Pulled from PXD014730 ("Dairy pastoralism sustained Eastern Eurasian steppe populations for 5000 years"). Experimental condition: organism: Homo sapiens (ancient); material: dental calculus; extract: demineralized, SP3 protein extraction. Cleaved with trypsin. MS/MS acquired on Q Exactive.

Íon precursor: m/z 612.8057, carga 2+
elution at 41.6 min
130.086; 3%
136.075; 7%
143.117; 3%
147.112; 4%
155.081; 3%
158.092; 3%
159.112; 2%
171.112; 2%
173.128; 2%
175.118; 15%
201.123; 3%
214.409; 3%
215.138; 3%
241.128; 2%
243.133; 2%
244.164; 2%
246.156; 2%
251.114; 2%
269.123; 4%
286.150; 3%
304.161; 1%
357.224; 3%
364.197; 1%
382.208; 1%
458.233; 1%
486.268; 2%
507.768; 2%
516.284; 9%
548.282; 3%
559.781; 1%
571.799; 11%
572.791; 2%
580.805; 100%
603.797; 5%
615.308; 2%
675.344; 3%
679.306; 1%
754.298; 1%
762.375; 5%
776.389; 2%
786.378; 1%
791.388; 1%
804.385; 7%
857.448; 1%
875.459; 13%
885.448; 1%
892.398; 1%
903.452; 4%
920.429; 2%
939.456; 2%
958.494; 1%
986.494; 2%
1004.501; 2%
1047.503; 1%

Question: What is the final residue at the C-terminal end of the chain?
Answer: Arginine, i.e. R.

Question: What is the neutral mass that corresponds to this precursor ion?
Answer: The neutral mass is 1223.597 Da, from (m/z − 1.00728) × 2.

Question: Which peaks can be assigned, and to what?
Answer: y1 +R = 175.12 | y5 = 679.31 | y7 +LF = 939.46 | y8 2+ +R = 548.28 | b2 +ER = 286.15 | b5 +LFE = 675.34 | b6 +Q(deam) = 804.39 | b7 +V = 903.45 | y1-NH3 = 158.09 | y3-CH4SO = 357.22 | y4-CH4SO = 486.27 | y5-CH4SO = 615.31 | y6-CH4SO = 762.38 | y8-CH4SO 2+ = 516.28 | b2-NH3 = 269.12 | b3-NH3 = 382.21 | b6-H2O = 786.38 | b7-H2O = 885.45 | b8-CH4SO = 986.49 | a6 = 776.39 | a7 = 875.46 | precursor-CH4SO 2+ = 580.81 | precursor-H2O 2+ = 603.80

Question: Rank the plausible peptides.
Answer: ERLFEQ(deam)VM(ox)R - 99%

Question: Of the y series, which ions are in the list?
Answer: y1, y5, y7 and y8.

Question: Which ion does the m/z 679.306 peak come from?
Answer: That peak, m/z 679.306, is y5: the last 5 residues (EQVMR), charge 1+.

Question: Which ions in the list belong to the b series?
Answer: b2, b5, b6 and b7.

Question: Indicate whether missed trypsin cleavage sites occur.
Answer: 1 (after R2).